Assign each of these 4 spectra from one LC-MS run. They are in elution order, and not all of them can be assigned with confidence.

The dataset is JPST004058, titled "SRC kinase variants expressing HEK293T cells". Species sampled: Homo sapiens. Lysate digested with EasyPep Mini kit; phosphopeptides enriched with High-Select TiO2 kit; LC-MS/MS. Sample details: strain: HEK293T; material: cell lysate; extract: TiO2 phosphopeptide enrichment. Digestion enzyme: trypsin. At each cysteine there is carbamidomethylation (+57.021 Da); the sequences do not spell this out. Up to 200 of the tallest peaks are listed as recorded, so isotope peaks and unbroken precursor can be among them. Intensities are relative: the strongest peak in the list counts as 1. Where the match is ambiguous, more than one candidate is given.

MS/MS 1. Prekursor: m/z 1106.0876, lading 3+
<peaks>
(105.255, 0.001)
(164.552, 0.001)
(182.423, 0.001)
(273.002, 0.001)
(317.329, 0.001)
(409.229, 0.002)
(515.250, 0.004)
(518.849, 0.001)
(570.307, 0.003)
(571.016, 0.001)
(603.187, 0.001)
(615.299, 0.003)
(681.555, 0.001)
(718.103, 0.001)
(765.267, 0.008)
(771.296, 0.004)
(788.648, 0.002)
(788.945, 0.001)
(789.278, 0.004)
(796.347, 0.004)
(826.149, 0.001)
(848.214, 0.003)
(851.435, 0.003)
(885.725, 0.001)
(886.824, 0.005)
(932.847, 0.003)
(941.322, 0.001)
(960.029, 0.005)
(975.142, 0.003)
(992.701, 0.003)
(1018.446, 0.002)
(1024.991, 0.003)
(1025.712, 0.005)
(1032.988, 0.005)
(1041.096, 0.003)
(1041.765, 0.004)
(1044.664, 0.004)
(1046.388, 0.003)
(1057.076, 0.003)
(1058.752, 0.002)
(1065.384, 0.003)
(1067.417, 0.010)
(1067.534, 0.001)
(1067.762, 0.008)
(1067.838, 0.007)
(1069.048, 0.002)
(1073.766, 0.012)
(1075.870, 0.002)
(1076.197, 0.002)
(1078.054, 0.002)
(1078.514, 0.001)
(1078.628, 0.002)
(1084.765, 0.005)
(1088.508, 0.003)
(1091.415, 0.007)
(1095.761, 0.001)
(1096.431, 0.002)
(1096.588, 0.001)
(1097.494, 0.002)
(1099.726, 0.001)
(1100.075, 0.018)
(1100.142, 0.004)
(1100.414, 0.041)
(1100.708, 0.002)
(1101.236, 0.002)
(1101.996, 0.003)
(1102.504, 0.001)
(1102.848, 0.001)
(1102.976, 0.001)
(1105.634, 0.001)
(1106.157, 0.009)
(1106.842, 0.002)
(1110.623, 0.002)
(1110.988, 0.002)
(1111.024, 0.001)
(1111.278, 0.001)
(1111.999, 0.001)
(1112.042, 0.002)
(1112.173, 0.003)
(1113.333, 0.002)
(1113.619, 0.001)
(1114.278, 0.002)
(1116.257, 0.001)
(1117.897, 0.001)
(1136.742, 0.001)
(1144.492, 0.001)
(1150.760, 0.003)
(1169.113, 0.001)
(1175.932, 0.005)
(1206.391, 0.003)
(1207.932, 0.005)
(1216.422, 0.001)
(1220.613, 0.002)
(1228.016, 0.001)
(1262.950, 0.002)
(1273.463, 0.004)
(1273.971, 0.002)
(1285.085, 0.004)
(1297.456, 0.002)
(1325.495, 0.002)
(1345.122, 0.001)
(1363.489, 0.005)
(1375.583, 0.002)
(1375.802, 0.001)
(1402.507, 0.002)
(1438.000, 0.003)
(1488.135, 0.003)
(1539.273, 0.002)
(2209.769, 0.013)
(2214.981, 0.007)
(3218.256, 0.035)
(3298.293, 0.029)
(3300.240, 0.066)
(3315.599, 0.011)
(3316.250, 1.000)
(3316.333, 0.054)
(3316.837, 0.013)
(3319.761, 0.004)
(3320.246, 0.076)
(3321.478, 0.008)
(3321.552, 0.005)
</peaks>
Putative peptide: none found
Observed mass: 3315.241 Da

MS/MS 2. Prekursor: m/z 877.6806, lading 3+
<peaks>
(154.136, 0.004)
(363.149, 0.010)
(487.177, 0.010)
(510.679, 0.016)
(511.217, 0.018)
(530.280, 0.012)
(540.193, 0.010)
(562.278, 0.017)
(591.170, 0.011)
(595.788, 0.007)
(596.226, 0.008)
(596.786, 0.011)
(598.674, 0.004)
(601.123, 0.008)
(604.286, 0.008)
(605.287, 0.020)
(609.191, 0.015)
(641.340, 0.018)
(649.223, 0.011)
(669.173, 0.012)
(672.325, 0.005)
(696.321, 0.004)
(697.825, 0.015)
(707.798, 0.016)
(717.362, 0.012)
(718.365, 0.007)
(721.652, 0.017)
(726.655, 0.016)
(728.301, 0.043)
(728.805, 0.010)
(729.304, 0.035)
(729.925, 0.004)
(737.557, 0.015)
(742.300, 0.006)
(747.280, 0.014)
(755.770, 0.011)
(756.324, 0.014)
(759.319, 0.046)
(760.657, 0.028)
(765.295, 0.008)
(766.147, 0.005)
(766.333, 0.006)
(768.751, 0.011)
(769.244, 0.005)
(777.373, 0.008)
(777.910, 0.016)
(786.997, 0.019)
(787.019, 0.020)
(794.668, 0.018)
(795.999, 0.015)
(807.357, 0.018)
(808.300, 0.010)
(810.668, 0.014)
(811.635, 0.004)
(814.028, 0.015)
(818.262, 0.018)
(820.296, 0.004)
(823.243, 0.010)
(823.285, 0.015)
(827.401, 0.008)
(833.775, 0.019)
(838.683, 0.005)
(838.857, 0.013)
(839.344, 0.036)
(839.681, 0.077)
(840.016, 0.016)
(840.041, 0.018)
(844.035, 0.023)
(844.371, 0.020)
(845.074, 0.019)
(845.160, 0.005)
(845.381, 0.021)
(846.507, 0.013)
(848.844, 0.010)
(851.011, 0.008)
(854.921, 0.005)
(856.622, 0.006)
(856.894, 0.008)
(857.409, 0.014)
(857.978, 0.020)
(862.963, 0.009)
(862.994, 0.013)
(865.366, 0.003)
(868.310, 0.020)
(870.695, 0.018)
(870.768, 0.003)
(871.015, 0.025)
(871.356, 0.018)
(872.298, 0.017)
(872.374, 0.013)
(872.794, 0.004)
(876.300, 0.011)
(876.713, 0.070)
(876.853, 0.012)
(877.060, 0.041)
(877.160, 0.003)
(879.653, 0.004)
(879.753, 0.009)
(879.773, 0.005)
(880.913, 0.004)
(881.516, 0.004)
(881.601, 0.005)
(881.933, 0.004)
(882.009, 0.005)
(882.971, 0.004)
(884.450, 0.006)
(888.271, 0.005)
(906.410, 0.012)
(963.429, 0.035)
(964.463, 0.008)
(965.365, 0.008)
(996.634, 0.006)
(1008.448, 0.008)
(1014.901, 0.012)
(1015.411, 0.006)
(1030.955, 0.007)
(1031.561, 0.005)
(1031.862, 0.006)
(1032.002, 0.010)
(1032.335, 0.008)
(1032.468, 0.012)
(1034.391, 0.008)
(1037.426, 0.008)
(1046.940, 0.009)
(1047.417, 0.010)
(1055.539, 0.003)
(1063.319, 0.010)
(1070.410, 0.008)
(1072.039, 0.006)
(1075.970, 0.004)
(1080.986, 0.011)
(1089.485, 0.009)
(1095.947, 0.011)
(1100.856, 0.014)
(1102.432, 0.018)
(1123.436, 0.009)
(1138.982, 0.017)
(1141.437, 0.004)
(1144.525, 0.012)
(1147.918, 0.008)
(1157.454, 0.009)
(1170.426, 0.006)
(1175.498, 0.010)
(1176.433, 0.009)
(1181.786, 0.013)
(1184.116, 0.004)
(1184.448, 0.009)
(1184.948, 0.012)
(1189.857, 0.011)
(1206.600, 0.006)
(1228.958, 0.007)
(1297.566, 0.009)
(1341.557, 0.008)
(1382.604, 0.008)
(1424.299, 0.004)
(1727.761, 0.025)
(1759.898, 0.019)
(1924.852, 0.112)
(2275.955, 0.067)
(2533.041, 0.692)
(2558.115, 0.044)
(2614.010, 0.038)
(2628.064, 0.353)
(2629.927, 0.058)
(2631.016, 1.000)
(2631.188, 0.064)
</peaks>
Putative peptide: S(ph)STPSS(ph)PTGTSSSDSGGHHIGWGER - 25% or SST(ph)PSS(ph)PTGTSSSDSGGHHIGWGER - 15% or SS(ph)TPSS(ph)PTGTSSSDSGGHHIGWGER - 10% or S(ph)ST(ph)PSSPTGTSSSDSGGHHIGWGER - 10% or other - 40%
Observed mass: 2630.020 Da
Peaks accounted for for the first candidate: y(11)^2+ at 596.786 | y(5) at 604.286 | b(6)-H3PO4 at 609.191 | y(13)^2+ at 697.825 | y(6) at 717.362 | y(6) isotope at 718.365 | y(22)^3+ at 759.319 | b(10)-H3PO4 at 965.365 | y(20)-H2O^2+ at 1037.426 | b(10) at 1063.319 | y(22)-H3PO4^2+ at 1089.485 | b(24)^2+ at 1228.958 | y(19) at 1924.852 | y(22) at 2275.955 | precursor at 2631.016

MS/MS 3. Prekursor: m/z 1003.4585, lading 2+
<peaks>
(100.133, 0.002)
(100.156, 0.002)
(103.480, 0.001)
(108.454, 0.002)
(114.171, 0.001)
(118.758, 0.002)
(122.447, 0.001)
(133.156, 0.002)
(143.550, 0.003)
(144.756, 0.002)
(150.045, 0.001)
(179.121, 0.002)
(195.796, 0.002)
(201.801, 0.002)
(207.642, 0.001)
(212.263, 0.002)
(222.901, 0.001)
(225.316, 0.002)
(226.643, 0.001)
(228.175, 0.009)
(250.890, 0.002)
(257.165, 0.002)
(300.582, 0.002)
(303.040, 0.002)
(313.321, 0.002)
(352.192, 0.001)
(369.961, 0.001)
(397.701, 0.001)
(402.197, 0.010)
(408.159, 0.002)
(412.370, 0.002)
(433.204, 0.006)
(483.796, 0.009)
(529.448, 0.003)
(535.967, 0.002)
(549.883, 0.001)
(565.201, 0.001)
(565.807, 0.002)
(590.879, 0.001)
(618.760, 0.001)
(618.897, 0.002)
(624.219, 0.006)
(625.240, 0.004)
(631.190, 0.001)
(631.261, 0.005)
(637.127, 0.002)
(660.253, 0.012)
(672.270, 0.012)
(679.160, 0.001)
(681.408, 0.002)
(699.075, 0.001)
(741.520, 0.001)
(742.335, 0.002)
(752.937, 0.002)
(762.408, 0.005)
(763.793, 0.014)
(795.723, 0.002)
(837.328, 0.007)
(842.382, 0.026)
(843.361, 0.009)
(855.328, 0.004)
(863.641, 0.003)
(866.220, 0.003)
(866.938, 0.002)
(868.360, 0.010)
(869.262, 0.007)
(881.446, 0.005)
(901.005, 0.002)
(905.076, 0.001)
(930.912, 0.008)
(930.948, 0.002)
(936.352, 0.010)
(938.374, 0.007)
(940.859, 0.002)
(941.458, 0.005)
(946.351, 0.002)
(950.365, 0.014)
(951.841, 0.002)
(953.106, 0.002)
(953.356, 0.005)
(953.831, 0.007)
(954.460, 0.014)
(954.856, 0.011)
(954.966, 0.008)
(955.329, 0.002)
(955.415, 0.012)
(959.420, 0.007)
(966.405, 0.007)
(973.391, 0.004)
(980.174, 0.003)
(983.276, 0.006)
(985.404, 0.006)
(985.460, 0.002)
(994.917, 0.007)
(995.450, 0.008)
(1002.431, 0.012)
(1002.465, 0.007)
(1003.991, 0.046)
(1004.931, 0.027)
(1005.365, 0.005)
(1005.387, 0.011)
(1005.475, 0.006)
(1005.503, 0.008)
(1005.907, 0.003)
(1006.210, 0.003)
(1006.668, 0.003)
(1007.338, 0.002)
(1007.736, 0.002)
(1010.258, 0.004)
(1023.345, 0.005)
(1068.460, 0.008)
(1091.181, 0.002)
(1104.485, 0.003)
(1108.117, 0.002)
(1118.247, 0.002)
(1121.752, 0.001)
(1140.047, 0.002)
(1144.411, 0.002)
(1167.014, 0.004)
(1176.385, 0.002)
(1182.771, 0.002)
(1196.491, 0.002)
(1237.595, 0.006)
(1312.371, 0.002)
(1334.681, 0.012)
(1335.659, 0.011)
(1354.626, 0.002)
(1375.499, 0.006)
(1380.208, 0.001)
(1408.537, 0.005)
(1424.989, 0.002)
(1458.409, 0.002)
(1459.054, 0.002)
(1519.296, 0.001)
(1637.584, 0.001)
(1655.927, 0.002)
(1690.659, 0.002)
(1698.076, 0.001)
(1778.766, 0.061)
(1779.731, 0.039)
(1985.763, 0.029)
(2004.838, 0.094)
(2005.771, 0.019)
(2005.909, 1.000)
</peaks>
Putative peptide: VKPPEGY(ph)DVVAVY(ph)PNAK - 60% or other - 40%
Observed mass: 2004.902 Da
Peaks accounted for: b(2) at 228.175 | y(5) at 672.270 | y(7) at 842.382 | y(8) at 941.458 | precursor-H3PO4^2+ at 954.460 | precursor-H3PO4^2+ isotope at 954.966 | b(8) at 966.405 | y(15) at 1778.766 | precursor at 2005.909

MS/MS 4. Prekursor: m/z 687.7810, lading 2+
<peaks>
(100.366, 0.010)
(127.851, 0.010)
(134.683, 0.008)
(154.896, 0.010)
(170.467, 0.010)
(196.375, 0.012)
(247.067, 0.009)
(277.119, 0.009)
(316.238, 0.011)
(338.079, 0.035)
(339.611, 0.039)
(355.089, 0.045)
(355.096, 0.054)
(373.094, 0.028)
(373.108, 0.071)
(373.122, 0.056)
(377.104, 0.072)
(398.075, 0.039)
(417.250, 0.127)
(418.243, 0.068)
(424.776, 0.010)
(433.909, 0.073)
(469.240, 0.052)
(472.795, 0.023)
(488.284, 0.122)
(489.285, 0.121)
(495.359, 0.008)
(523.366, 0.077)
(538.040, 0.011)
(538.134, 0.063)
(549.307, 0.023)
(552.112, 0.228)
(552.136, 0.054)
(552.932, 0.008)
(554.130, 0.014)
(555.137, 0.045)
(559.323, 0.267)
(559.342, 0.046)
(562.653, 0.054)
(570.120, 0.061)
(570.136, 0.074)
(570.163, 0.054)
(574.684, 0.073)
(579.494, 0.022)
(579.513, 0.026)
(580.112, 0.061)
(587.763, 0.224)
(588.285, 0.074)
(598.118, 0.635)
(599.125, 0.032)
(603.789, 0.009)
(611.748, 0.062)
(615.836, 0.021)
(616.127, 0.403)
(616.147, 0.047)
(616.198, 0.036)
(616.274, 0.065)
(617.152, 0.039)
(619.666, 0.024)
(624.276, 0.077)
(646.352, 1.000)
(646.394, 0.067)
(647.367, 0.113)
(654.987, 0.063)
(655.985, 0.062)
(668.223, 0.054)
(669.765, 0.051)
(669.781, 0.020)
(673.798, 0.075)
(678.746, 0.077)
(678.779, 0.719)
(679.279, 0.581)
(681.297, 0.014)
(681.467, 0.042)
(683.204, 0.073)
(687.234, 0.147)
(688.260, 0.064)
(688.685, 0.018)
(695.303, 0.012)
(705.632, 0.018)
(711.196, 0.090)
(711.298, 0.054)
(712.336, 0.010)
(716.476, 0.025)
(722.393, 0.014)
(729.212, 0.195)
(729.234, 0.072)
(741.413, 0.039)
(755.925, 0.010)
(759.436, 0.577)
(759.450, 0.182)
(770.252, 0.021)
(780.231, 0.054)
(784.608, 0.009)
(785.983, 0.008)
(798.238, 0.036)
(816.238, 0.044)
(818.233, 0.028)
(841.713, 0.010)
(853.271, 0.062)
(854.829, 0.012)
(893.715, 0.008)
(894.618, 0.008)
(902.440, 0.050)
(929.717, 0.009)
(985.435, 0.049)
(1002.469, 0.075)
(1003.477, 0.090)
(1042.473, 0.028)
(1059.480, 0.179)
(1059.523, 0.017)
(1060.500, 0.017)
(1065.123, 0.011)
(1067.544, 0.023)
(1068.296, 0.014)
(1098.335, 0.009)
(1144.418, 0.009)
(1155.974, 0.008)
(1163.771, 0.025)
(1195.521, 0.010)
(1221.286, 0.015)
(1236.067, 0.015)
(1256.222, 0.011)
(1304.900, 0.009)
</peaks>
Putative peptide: not identified
Observed mass: 1373.547 Da